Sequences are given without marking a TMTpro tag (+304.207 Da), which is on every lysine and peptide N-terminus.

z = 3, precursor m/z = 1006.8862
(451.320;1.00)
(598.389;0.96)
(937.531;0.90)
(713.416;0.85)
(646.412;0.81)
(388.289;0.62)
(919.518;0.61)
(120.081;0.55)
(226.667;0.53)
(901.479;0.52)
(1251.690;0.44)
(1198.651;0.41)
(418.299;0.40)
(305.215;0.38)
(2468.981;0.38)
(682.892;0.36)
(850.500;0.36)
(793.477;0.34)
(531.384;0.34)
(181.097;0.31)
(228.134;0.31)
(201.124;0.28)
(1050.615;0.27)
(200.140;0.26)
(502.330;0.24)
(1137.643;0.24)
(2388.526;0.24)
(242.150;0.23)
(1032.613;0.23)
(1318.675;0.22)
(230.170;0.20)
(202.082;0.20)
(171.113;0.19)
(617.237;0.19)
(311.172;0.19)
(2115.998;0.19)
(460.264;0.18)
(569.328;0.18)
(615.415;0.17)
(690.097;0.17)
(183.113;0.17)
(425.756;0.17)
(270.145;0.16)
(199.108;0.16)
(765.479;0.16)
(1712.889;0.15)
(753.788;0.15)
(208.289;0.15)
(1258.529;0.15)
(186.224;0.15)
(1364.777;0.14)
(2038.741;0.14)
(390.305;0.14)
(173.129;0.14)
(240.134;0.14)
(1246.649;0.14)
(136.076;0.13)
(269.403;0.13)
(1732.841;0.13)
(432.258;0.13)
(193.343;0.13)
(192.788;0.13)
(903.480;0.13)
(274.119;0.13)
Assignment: LLDFGSLSNLQVTQPTVGMN[Deamidated]FK
Chance of being right: 0.99
Modifications: deamidation on N20
Elemental formula: C124[13C]14H222N28[15N]4O40S
Error: -0.8 ppm
Share of listed intensity explained: 65%
Backbone bonds with an ion: 15 of 21
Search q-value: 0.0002
Protein: Small ribosomal subunit protein eS17 (RPS17, P08708)
Position in protein: 108-129
Measured neutral mass: 3017.637 Da
Order not shown by the fragments: Q11-Q14, P15-V17, G18-M19
Peaks accounted for: 451.320 -> y1, 598.389 -> y2, 713.416 -> y3, 901.479 -> y5, 1198.651 -> y8, 418.299 -> b1, 531.384 -> b2, 646.412 -> b3, 793.477 -> b4, 850.500 -> b5, 937.531 -> b6, 1050.615 -> b7, 1137.643 -> b8, 1251.690 -> b9, 1364.777 -> b10, 919.518 -> b6-H2O, 1032.613 -> b7-H2O, 390.305 -> a1, 765.479 -> a4, 171.113 -> int PT-CO, 173.129 -> int SL-CO, 181.097 -> int PT-H2O, 183.113 -> int SL-H2O, 199.108 -> int PT, 200.140 -> int NL-CO, 201.124 -> int SL, 202.082 -> int SN, 228.134 -> int NL, 242.150 -> int LQ, 120.081 -> immonium F, 305.215 -> tag ion

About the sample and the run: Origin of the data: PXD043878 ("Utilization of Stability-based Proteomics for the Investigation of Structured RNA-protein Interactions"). Taxon: Homo sapiens. Sample conditions: strain: LNCaP; material: nuclear lysate. Peptides were produced with trypsin as the protease. The fragmentation method was HCD, and the measurements were made on Orbitrap Exploris 480.